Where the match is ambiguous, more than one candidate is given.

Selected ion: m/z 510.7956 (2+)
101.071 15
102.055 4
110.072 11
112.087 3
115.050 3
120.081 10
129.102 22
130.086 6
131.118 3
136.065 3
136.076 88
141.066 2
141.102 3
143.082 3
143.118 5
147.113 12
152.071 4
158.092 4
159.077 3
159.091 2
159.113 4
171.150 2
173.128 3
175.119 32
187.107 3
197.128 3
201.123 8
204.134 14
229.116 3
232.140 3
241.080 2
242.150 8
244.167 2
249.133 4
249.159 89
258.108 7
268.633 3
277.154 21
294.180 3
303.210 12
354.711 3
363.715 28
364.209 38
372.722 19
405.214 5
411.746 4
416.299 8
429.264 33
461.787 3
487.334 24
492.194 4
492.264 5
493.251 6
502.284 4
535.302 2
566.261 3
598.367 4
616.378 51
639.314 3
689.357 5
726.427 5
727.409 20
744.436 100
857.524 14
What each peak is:
ion	m/z
y1+ +R	175.119
y2+ +K	303.210
y3+ +L	416.299
y4+ +A	487.334
y5+ +E	616.378
y6+ +Q	744.436
y6++	372.722
y7+ +L	857.524
y7++	429.264
b2+ +YL	277.154
b3+ +Q	405.214
y1-NH3+	158.092
y5-H2O+	598.367
y6-H2O+	726.427
y6-NH3+	727.409
y6-H2O++	363.715
y6-NH3++	364.209
a2+	249.159
precursor-NH3++	502.284
internal LQ	242.150
internal QE	258.108
immonium Q	101.071
immonium E	102.055
immonium R-NH3	112.087
immonium Y	136.076
Best match: YLQEALKR
Certainty: 99%
PTMs: none; Chemical formula: C46H77N13O13; Theoretical neutral mass: 1019.5764 Da; Precursor mass error: +0.3 ppm; Matched intensity: 77%; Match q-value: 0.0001; Source protein: Clu domain-containing protein (Mp_6g08800, A0AAF6BQ08); Protein positions: 1228-1235; Protein's organism: Marchantia polymorpha; Neutral mass: 1019.577 Da

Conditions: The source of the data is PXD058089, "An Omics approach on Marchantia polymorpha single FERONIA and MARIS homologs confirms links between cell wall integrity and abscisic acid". The sample material stems from Marchantia polymorpha. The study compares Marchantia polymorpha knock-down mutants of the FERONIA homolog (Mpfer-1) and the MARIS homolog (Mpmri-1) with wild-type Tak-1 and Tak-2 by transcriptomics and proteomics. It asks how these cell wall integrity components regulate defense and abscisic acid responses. Recorded for this sample: run type: fraction series; material: thallus with rhizoids; pooled conditions: Tak-1, Tak-2, Mpfer-1, Mpmri-1; extract: strong cation exchange fractionation; fraction: SCX fraction 8. Digestion of the proteins employed trypsin. Setup: Q Exactive Plus, HCD.